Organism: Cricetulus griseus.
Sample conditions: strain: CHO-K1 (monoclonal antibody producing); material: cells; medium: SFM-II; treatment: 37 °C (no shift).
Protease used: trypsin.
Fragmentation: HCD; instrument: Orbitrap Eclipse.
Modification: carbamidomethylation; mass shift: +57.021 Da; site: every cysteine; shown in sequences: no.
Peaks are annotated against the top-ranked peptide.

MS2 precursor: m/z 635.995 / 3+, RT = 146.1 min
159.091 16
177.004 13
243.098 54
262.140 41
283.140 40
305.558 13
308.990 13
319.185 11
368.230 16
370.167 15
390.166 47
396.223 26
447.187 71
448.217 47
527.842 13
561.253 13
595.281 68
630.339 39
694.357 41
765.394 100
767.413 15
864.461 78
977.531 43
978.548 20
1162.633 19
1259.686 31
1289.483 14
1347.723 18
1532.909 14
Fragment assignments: immonium W at 159.09, b2 at 243.10, y2 at 262.14, PGQ internal at 283.14, b3 at 390.17, PGQL internal at 396.22, b4 at 447.19, y3 at 448.22, y4 at 595.28, y11(2+) at 630.34, y5 at 694.36, y6 at 765.39, y7 at 864.46, y8 at 977.53, y10 at 1162.63, y11 at 1259.69
Leading candidate: (+42.01)-AEFGISPGQLVAVFWDK - 0.99
Mods: acetylation on the N-terminus
Chemical formula: C91H132N20O25
Calculated monoisotopic mass: 1904.9673 Da
Protein's organism: Cricetulus griseus
Precursor neutral mass: 1904.963 Da
Residues the ladder does not order: A1-E2, I5-S6, G8-Q9, D16-K17